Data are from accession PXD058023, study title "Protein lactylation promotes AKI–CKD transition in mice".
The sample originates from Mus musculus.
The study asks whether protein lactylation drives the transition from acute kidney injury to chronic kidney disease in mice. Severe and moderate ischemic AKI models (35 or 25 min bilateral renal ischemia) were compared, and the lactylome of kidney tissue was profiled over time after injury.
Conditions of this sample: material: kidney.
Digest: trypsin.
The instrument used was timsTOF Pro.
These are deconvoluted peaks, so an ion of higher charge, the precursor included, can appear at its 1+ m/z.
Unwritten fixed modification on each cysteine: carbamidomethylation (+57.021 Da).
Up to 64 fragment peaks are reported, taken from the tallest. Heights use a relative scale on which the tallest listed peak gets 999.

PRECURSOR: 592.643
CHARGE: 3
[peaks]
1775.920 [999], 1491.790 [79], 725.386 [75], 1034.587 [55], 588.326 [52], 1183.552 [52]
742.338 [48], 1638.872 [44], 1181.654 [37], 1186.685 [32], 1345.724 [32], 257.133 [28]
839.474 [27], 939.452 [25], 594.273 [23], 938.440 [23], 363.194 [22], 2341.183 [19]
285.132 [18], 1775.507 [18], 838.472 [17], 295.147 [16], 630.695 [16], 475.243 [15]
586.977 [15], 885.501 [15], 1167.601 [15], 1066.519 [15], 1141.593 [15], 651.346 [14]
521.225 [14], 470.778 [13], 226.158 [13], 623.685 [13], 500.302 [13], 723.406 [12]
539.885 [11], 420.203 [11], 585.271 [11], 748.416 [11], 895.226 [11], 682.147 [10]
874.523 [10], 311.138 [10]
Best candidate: HFFYFPVIHLYHR
Assignment confidence: firm, 99%
Modifications: none; Formula: C91H118N22O16; Bonds covered: 9 of 12; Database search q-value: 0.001; Protein match: Thioredoxin domain-containing protein 11 (Txndc11, Q8K2W3); Taxon: Mus musculus
Matched peaks: 285.13 = b2+, 295.15 = y2-NH3+, 363.19 = y5++, 420.20 = b6++, 475.24 = y3+, 586.98 = prec-NH3+++, 588.33 = y4+, 651.35 = b10++, 725.39 = y5+, 742.34 = b5+, 838.47 = y6+, 938.44 = b7+, 1034.59 = y8+, 1181.65 = y9+, 1491.79 = y11+, 1638.87 = y12+, 1775.92 = prec+